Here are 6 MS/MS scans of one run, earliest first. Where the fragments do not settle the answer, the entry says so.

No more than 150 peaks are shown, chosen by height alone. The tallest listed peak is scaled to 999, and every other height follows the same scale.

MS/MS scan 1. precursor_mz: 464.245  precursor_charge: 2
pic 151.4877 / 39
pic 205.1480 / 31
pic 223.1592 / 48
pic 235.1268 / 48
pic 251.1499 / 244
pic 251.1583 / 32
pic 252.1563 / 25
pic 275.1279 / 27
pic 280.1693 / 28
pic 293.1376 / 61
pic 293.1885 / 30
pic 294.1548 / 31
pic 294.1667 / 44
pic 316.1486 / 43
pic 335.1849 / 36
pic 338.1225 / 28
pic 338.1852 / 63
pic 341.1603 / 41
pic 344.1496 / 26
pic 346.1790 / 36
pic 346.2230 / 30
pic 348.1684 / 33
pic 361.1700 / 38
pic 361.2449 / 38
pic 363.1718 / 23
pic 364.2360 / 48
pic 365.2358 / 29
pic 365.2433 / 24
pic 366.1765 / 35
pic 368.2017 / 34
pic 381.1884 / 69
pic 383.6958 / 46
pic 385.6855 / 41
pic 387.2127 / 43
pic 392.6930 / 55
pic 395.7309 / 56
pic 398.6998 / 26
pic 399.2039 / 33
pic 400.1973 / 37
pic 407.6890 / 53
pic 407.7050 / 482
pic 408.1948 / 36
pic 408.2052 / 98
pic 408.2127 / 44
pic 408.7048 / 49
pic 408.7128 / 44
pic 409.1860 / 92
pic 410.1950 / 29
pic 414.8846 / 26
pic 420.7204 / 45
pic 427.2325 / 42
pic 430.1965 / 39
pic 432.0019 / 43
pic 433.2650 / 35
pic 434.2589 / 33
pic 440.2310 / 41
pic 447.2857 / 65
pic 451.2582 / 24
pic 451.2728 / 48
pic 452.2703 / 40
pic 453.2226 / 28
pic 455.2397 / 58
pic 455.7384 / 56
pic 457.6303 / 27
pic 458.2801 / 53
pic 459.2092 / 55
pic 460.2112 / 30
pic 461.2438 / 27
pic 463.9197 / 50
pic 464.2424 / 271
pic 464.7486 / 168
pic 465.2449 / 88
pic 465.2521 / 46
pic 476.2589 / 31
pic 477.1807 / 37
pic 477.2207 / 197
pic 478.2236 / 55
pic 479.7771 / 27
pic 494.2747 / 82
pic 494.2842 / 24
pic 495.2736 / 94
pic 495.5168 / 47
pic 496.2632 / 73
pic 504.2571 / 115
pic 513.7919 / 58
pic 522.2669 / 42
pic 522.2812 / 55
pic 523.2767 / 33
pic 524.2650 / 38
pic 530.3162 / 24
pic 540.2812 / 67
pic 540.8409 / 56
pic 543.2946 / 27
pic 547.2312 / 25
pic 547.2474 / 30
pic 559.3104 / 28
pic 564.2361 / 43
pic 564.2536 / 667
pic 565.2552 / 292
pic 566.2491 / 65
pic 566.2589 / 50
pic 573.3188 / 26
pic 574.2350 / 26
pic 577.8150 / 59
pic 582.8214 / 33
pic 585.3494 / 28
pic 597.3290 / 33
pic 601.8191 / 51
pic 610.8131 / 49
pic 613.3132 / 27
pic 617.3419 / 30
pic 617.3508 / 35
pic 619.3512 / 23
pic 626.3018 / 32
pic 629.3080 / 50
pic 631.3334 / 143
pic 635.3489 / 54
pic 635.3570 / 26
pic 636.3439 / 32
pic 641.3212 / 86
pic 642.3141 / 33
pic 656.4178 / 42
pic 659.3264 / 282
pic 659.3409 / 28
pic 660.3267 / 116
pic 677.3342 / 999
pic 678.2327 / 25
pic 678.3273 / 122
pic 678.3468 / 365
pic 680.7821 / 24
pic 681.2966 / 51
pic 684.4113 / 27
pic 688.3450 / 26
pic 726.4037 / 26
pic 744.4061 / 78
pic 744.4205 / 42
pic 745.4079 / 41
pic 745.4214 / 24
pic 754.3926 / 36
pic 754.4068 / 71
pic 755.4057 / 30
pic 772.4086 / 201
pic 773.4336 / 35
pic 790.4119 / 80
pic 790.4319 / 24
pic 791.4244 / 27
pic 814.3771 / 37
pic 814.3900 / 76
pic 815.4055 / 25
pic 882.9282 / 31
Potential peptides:
1) IHLSPSHH (confident)
Molecular formula: C41H62N14O11 | Source protein: Succinate dehydrogenase [ubiquinone] cytochrome b small subunit, mitochondrial (Sdhd, Q9CXV1) | Protein positions: 49-56
Annotated peaks:
293.1376	y2
477.2207	y4
564.2536	y5
677.3342	y6
814.3900	y7
407.7050	y7++
251.1499	b2
364.2360	b3
451.2728	b4
635.3489	b6
772.4086	b7
275.1279	y2-H2O
459.2092	y4-H2O
659.3264	y6-H2O
398.6998	y7-H2O++
346.2230	b3-H2O
530.3162	b5-H2O
617.3419	b6-H2O
754.3926	b7-H2O
223.1592	a2
744.4205	a7
455.2397	prec-H2O++
464.2424	prec++
338.1852	int HLS
409.1860	int SPSH
408.2052	y7++ 13C
408.7048	y7++ 13C2
455.7384	prec-H2O++ 13C
460.2112	y4-H2O 13C
464.7486	prec++ 13C
465.2521	prec++ 13C2
478.2236	y4 13C
565.2552	y5 13C
566.2589	y5 13C2
660.3267	y6-H2O 13C
745.4214	a7 13C

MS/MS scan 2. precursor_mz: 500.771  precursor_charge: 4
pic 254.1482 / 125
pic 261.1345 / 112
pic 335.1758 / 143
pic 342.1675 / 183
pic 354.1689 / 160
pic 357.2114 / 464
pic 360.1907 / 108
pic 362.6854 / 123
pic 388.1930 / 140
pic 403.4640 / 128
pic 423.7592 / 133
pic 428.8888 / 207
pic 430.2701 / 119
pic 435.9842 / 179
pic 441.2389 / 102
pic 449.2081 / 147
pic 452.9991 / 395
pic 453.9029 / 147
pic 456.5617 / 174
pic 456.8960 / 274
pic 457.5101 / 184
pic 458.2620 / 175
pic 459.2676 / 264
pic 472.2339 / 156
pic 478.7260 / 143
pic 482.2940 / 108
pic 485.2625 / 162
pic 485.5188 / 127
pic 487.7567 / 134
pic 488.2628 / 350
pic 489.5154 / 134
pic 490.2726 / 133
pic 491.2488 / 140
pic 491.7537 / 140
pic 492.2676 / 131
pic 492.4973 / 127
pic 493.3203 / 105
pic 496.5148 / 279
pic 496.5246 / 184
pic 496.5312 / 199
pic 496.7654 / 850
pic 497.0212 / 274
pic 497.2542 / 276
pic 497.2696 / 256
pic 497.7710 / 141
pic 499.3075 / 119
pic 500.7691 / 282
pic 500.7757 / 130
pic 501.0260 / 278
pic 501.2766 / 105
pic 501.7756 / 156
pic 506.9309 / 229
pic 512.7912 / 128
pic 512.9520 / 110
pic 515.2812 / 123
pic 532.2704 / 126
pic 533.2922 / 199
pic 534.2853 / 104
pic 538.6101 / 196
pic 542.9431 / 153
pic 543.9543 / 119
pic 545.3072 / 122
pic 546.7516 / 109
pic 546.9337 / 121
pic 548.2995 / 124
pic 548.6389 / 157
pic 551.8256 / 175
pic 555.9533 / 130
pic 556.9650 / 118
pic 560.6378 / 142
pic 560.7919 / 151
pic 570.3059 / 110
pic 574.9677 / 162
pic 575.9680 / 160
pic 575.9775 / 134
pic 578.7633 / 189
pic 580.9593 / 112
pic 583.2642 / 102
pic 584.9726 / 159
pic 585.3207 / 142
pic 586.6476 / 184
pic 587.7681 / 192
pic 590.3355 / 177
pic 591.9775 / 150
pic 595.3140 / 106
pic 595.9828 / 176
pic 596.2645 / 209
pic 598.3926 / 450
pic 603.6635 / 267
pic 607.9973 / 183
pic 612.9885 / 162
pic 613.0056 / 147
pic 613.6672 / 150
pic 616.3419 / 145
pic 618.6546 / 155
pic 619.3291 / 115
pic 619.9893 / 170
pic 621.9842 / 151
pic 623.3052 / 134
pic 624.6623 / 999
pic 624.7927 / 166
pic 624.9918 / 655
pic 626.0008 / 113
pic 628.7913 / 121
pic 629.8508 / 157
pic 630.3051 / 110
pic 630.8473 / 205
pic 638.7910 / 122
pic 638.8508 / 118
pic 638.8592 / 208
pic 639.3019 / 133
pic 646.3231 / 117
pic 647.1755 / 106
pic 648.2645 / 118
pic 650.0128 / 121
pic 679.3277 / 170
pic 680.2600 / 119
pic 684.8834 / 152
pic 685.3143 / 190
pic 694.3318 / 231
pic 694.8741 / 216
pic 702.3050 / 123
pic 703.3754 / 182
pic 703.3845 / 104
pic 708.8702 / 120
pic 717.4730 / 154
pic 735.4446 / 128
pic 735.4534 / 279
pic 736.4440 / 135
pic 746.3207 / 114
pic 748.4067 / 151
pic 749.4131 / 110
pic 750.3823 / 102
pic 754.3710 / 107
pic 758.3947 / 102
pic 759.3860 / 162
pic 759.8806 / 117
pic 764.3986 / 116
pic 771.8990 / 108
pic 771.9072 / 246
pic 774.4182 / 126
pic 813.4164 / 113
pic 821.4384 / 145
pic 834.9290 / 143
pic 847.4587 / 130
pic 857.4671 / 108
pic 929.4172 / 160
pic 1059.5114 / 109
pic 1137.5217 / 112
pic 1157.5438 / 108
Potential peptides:
1) KTEVHESYYKHLKPLQ (confident)
Molecular formula: C92H142N24O26
Annotated peaks:
357.2114	y3
598.3926	y5
735.4534	y6
638.8592	y10++
703.3754	y11++
771.9072	y12++
821.4384	y13++
624.6623	y15+++
458.2620	b4
595.3140	b5
362.6854	b6++
1137.5217	b9
758.3947	b12++
423.7592	y7-NH3++
629.8508	y10-H2O++
694.8741	y11-NH3++
342.1675	b3-NH3
441.2389	b4-NH3
354.1689	b6-NH3++
478.7260	b8-H2O++
624.7927	b10-NH3++
813.4164	b13-H2O++
496.5148	prec-NH3++++
500.7691	prec++++
624.9918	y15+++ 13C

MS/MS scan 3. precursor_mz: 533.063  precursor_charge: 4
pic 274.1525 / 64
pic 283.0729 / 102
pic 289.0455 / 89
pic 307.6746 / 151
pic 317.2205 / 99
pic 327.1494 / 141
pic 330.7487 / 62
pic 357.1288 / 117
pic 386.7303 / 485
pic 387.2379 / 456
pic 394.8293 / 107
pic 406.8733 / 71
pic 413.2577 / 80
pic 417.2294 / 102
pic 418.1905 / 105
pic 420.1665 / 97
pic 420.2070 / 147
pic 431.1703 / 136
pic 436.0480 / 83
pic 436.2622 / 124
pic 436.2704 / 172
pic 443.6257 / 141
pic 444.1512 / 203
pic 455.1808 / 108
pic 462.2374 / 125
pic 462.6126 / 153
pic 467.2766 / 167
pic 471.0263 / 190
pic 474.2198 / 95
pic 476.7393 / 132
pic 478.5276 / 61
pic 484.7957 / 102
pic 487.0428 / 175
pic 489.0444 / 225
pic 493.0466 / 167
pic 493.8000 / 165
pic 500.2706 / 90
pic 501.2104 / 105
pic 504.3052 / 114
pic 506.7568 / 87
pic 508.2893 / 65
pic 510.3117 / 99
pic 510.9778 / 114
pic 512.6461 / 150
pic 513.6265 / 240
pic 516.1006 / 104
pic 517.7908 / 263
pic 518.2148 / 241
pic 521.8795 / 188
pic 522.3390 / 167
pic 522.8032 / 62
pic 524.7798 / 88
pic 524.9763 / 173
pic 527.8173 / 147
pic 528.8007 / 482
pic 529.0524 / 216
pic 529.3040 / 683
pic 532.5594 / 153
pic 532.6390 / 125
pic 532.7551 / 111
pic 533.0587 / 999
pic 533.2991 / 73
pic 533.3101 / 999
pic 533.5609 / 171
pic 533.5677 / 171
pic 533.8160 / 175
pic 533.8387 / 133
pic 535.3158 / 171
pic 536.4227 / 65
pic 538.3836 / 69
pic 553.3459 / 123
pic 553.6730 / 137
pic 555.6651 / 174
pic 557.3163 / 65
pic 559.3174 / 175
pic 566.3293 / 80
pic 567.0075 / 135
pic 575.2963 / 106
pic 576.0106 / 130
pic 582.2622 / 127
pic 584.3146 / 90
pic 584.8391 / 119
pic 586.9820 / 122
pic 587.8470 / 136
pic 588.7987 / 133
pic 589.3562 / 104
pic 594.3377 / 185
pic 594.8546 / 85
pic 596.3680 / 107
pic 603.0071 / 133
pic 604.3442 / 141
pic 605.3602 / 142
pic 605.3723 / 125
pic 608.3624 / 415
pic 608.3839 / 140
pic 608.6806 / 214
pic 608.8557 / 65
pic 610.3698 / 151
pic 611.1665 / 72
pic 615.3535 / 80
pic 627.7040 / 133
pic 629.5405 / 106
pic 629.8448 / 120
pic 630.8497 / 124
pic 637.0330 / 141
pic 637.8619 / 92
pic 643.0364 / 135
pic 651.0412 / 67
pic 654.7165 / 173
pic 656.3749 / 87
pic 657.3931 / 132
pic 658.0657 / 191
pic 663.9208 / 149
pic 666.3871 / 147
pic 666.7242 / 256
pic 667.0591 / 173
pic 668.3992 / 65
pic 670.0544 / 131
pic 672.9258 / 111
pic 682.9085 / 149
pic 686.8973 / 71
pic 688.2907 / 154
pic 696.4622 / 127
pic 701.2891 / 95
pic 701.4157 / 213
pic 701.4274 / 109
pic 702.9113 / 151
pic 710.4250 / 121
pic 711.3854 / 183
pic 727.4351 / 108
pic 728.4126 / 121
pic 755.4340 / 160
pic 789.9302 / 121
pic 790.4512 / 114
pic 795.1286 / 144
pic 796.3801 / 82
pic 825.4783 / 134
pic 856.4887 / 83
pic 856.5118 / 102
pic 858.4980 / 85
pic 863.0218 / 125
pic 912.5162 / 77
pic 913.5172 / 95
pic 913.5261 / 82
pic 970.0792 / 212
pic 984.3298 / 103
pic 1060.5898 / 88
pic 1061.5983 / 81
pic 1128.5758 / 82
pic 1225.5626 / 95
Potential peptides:
1) RRFVNVVPTFGKKKGPNAN (probable)
Molecular formula: C96H157N31O24 | Source protein: Ubiquitin-like FUBI-ribosomal protein eS30 fusion protein (Fau, P62862) | Protein positions: 114-132
Annotated peaks:
728.4126	y7
856.5118	y8
913.5261	y9
1060.5898	y10
629.8448	y12++
557.3163	y16+++
386.7303	b6++
436.2704	b7++
484.7957	b8++
535.3158	b9++
608.8557	b10++
701.4157	b12++
553.3459	b14+++
666.3871	b18+++
455.1808	y5-NH3
711.3854	y7-NH3
656.3749	b5-NH3
755.4340	b6-NH3
528.8007	prec-NH3++++
533.0587	prec++++
529.0524	prec-NH3++++ 13C
533.3101	prec++++ 13C
533.5609	prec++++ 13C2
533.8160	prec++++ 13C3
666.7242	b18+++ 13C
667.0591	b18+++ 13C2
1061.5983	y10 13C

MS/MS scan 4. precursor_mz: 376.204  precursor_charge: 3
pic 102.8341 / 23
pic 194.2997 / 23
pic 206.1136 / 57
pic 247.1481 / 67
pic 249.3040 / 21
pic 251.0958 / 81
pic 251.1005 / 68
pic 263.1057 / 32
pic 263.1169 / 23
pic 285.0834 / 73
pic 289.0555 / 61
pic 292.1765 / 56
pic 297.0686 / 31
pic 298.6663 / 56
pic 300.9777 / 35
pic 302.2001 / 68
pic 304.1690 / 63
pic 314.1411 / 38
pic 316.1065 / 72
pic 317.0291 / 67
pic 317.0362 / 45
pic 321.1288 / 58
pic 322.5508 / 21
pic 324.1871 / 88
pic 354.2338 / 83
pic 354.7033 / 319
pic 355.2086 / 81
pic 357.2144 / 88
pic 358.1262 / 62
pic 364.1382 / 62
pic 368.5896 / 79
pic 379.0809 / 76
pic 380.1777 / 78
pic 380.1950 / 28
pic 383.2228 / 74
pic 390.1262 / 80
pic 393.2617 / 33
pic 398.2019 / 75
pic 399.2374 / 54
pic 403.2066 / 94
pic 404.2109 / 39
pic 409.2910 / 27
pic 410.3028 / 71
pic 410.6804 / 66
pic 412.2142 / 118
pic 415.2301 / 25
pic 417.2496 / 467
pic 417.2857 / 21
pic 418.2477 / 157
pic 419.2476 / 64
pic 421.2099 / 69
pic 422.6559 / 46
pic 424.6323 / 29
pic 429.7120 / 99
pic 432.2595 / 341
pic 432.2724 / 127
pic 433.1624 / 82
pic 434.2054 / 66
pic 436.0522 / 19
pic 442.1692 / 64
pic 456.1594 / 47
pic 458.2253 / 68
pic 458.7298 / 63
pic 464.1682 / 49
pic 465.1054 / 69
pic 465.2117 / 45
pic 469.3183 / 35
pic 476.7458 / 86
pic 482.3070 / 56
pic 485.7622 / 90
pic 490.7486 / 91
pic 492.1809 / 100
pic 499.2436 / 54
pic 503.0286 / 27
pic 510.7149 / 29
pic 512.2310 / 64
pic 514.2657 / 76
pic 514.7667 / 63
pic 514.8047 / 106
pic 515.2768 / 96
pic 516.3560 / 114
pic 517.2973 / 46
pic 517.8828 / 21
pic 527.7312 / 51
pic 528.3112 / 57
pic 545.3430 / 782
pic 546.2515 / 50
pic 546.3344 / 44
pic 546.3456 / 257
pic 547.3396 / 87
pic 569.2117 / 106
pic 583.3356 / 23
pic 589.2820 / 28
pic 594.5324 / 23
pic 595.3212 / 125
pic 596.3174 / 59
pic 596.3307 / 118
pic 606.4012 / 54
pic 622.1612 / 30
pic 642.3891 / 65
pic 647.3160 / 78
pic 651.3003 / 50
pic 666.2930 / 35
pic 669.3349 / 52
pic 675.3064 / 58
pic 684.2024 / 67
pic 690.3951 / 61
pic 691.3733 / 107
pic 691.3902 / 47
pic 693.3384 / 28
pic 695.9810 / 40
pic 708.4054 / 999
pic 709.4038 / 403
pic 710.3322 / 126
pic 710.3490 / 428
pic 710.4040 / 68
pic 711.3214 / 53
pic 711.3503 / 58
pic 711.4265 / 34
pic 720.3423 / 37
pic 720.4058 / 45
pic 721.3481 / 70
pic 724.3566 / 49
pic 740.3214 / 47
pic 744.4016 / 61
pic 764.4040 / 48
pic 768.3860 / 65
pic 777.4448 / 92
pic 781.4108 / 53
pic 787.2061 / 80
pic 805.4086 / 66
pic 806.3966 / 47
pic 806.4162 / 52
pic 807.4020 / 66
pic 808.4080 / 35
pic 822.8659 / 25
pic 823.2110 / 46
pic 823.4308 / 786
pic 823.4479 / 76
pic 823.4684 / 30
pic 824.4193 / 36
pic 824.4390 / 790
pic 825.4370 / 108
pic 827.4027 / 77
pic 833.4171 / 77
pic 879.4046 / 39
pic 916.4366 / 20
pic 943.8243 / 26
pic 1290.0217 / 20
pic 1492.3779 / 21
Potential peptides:
1) VGFDYKERL (confident)
Molecular formula: C52H79N13O15 | Source protein: Src substrate cortactin (Cttn, Q60598) | Protein positions: 285-293
Annotated peaks:
417.2496	y3
545.3430	y4
708.4054	y5
354.7033	y5++
823.4308	y6
412.2142	y6++
485.7622	y7++
514.2657	y8++
304.1690	b3
710.3490	b6
399.2374	y3-H2O
528.3112	y4-NH3
690.3951	y5-H2O
691.3733	y5-NH3
805.4086	y6-H2O
806.3966	y6-NH3
403.2066	y6-H2O++
476.7458	y7-H2O++
693.3384	b6-NH3
263.1057	int FD
421.2099	int YKE
355.2086	y5++ 13C
514.7667	y8++ 13C
546.3456	y4 13C
709.4038	y5 13C
710.4040	y5 13C2
711.3503	b6 13C
806.4162	y6-H2O 13C

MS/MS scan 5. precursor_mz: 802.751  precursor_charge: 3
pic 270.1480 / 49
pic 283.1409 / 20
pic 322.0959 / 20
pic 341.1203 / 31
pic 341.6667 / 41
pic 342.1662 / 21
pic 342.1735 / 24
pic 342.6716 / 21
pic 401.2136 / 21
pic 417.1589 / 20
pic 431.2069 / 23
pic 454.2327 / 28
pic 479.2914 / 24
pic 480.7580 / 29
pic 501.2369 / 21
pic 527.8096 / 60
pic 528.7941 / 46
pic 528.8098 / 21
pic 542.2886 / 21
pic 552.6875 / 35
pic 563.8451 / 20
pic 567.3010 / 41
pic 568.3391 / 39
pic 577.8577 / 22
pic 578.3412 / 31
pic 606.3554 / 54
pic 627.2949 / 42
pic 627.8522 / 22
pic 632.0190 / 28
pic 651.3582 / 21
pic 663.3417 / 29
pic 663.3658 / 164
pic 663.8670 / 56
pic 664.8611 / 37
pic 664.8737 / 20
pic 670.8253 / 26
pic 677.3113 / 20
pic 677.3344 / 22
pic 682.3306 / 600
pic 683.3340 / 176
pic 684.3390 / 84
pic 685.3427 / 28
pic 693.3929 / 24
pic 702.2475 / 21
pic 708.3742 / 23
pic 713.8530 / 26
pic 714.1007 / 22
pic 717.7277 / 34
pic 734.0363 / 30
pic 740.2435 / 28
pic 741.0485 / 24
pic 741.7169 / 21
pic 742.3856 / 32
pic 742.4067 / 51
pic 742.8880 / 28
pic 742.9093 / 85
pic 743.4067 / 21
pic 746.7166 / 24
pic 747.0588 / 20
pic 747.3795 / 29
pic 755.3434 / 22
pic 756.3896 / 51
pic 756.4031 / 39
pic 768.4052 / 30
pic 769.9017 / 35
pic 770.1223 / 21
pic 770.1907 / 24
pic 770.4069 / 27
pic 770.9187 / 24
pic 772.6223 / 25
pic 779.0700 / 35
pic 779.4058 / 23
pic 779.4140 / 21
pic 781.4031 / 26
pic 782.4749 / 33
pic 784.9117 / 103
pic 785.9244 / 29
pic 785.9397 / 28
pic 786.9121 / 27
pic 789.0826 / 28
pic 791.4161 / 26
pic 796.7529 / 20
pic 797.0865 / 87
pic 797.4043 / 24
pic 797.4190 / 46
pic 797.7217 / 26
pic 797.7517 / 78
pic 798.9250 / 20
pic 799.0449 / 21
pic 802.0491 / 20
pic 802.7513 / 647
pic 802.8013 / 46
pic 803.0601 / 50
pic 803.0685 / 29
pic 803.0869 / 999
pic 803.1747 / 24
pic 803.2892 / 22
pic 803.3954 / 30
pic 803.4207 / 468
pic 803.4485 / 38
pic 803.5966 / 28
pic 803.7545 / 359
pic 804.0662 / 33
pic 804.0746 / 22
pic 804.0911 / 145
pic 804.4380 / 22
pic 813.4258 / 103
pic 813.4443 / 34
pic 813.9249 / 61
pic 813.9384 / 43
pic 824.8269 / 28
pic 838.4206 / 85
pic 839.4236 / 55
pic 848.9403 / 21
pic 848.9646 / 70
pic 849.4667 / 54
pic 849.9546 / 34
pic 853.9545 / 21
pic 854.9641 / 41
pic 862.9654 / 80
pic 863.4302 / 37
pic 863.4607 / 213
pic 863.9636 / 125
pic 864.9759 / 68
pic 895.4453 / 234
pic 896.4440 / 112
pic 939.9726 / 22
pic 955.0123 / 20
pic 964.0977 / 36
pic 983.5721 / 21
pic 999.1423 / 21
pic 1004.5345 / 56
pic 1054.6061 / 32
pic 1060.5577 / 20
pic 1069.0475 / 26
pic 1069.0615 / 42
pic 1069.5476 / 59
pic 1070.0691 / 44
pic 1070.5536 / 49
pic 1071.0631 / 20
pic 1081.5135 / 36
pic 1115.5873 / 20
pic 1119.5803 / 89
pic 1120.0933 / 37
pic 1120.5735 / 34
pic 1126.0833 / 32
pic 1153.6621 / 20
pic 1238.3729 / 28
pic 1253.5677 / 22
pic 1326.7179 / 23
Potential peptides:
1) APTPTLRFVAVGDWGGVPNAPFH (confident)
Molecular formula: C113H164N30O29 | Source protein: Tartrate-resistant acid phosphatase type 5 (Acp5, Q05117) | Protein positions: 23-45
Annotated peaks:
682.3306	y6
341.6667	y6++
781.4031	y7
838.4206	y8
895.4453	y9
1081.5135	y10
1253.5677	y12
627.2949	y12++
1069.0475	y20++
1119.5803	y21++
746.7166	y21+++
779.0700	y22+++
270.1480	b3
983.5721	b9
1054.6061	b10
527.8096	b10++
1153.6621	b11
663.3658	b13++
756.4031	b14++
784.9117	b15++
813.4258	b16++
862.9654	b17++
1126.0833	b22++
1060.5577	y20-NH3++
568.3391	b11-H2O++
853.9545	b17-H2O++
796.7529	prec-H2O+++
797.0865	prec-NH3+++
802.7513	prec+++
283.1409	int PNA
342.1662	y6++ 13C
663.8670	b13++ 13C
683.3340	y6 13C
684.3390	y6 13C2
685.3427	y6 13C3
779.4058	y22+++ 13C
797.4190	prec-NH3+++ 13C
797.7517	prec-NH3+++ 13C2
813.9249	b16++ 13C
839.4236	y8 13C
896.4440	y9 13C
1069.5476	y20++ 13C

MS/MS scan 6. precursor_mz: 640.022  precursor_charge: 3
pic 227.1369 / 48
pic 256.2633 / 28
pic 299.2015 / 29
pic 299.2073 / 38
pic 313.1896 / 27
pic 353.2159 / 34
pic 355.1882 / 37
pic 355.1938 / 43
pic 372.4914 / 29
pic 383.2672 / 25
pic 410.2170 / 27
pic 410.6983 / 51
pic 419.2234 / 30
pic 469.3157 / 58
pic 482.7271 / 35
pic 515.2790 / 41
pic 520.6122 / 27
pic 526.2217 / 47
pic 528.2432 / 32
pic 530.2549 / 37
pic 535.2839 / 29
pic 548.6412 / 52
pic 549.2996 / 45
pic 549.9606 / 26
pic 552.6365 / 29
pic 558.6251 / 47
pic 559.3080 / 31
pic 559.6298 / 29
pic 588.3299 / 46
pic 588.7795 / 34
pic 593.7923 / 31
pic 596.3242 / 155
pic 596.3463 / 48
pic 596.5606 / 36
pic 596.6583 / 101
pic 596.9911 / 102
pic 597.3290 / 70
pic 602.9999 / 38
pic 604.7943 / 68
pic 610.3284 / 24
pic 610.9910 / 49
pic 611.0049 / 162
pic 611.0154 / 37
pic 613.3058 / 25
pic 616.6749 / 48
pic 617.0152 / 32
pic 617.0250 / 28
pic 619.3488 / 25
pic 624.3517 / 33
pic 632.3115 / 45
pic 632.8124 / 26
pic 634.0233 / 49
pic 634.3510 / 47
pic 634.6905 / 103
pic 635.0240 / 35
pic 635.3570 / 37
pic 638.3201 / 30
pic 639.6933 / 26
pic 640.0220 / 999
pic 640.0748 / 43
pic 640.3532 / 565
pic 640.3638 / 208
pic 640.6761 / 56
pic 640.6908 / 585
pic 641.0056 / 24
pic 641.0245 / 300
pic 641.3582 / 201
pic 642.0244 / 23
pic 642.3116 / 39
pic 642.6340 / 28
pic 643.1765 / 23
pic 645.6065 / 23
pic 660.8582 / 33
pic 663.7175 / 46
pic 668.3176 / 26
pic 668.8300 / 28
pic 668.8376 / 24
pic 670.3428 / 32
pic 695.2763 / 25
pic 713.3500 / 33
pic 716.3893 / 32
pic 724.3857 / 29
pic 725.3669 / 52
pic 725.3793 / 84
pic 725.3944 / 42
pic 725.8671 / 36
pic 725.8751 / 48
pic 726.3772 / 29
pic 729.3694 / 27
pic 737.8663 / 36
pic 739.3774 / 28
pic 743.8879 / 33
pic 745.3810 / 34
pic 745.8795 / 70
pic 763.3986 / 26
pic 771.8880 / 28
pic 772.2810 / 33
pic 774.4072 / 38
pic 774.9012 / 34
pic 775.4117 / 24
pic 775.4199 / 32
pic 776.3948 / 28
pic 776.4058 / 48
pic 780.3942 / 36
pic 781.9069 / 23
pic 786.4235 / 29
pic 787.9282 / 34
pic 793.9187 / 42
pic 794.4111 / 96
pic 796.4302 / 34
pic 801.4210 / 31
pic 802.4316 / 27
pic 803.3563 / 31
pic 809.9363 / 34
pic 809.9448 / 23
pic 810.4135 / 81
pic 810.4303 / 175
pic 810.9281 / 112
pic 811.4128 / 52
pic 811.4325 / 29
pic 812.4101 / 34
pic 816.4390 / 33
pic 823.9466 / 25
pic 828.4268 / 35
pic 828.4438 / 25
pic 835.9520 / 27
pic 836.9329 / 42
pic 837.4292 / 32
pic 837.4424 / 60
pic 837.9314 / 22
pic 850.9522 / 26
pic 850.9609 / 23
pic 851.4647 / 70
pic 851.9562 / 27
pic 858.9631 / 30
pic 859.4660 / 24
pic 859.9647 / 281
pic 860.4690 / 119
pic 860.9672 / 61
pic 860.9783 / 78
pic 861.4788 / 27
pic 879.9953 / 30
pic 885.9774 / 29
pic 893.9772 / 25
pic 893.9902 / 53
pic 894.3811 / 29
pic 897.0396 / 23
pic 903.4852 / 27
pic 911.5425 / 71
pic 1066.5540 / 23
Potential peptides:
1) IDMFARPSVGLIANTSLI (possible)
Annotated peaks:
793.9187	b15++
837.4424	b16++
893.9902	b17++
828.4268	b16-H2O++
634.0233	prec-H2O+++
640.0220	prec+++
640.3532	prec+++ 13C
640.6908	prec+++ 13C2
641.0245	prec+++ 13C3

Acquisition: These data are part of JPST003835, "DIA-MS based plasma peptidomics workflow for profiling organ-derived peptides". Sample: Mus musculus. Recorded for this sample: material: liver; extract: endogenous peptide extract. The spectra come from peptides that were not subjected to protease digestion. Source instrument: timsTOF HT.